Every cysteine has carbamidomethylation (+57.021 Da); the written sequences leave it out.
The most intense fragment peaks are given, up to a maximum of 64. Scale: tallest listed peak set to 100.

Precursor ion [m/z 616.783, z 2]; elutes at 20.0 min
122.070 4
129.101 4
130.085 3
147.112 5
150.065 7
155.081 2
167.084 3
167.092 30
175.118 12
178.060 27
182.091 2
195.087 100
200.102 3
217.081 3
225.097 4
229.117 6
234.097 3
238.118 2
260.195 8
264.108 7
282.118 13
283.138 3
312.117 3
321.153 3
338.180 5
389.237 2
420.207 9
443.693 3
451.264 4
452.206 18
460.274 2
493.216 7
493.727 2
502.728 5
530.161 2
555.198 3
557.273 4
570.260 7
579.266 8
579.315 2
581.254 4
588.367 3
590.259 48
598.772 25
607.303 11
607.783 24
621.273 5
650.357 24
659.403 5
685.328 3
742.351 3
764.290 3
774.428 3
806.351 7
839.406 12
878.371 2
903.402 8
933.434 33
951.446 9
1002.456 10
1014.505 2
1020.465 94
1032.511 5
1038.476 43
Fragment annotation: 175.118 is y1 | 493.216 is y5 | 621.273 is y6 | 806.351 is y8 | 903.402 is y9 | 452.206 is y9 2+ | 502.728 is y10 2+ | 229.117 is b2 | 557.273 is y6-CH4SO | 685.328 is y7-CH4SO | 742.351 is y8-CH4SO | 839.406 is y9-CH4SO | 420.207 is y9-CH4SO 2+ | 443.693 is y9-NH3 2+ | 493.727 is y10-H2O 2+ | 607.783 is parent-H2O 2+
Matches:
1) LDTPGQQGGGM(ox)R (confidence 0.90)
Modified residues: oxidation on M11; Chemical formula: C48H81N17O19S; Matched intensity: 18%; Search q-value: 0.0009; Protein: GLPGLI family protein (Fjoh_1484, A5FJV4); Residues: 84-95; Organism: Flavobacterium johnsoniae; Observed mass: 1231.551 Da
Probable co-eluting peptide: QAEEDAKAELK (2+), giving 147.112 is y1 | 200.102 is b2 | 260.195 is y2 | 389.237 is y3 | 460.274 is y4 | 588.367 is y5 | 659.403 is y6 | 774.428 is y7 | 1032.511 is y9

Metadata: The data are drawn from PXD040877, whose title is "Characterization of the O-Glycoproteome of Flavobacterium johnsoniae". The sample was taken from Flavobacterium johnsoniae UW101. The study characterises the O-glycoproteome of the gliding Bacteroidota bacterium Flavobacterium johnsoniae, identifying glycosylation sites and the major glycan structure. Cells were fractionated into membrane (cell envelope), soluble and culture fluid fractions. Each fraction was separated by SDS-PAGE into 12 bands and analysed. The sample: strain: UW101; material: soluble fraction; extract: SDS-PAGE gel bands, trypsin digest. The protease here was trypsin. Spectra from Orbitrap Fusion Lumos.